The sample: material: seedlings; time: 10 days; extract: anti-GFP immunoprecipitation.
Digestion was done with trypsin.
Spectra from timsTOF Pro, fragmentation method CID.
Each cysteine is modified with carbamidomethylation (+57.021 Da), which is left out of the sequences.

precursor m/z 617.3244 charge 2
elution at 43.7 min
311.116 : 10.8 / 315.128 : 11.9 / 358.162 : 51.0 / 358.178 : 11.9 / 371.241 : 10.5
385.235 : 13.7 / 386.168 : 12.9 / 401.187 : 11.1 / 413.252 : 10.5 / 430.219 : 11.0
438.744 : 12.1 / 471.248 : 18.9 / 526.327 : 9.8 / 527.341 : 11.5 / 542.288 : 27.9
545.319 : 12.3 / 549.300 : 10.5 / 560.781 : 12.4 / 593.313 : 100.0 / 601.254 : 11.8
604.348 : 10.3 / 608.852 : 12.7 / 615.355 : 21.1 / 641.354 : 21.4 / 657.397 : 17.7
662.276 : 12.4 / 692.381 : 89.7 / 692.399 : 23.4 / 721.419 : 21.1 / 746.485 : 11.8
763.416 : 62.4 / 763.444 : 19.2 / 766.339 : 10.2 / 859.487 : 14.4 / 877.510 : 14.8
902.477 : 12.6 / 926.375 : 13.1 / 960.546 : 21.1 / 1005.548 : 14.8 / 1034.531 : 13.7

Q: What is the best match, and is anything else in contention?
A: DLELAVPGTYR
Estimated probability: 0.99

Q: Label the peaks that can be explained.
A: 358.16 is b3 | 438.74 is y8++ | 471.25 is b4 | 542.29 is b5 | 593.31 is y5 | 641.35 is b6 | 692.38 is y6 | 763.42 is y7 | 859.49 is y8-NH3 | 1005.55 is y9